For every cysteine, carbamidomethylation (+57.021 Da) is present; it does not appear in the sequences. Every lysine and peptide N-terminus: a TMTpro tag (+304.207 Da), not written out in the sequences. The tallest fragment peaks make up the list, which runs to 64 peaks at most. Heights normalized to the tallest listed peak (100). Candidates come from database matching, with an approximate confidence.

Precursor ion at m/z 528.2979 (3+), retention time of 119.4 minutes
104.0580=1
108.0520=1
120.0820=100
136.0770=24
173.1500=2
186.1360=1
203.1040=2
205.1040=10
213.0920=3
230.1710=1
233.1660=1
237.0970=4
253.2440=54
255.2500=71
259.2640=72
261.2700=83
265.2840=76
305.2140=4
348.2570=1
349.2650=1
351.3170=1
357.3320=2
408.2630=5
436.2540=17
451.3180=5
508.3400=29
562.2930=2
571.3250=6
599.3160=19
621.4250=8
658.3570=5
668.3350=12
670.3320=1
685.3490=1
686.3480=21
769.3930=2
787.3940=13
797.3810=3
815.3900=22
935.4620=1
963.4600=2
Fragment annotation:
mz,ion
120.0820,imm F
508.3400,y(2)
136.0770,imm Y
815.3900,b(4)
686.3480,b(3)
599.3160,b(2)
436.2540,b(1)
787.3940,a(4)
668.3350,b(3)-H2O
621.4250,y(3)
571.3250,a(2)
658.3570,a(3)
408.2630,a(1)
451.3180,y(1)
305.2140,cleaved tag
797.3810,b(4)-H2O
Interpretation: MYSEFLGK
Conf.: 99%
Other possibilities: none
PTMs: only the fixed ones | Theoretical neutral mass: 1581.8722 Da | Matched intensity: 42% | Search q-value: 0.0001 | Precursor neutral mass: 1581.872 Da | Residues the ladder does not order: none

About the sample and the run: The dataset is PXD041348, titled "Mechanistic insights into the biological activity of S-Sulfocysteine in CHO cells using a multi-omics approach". In terms of species, the sample is from Cricetulus griseus. Sample conditions: run type: fraction series; strain: CHO-K1 GS; material: cells; extract: tryptic peptides, high pH reversed-phase fraction; fraction: fraction 4. Peptides were produced with trypsin as the protease. MS instrument: timsTOF Pro.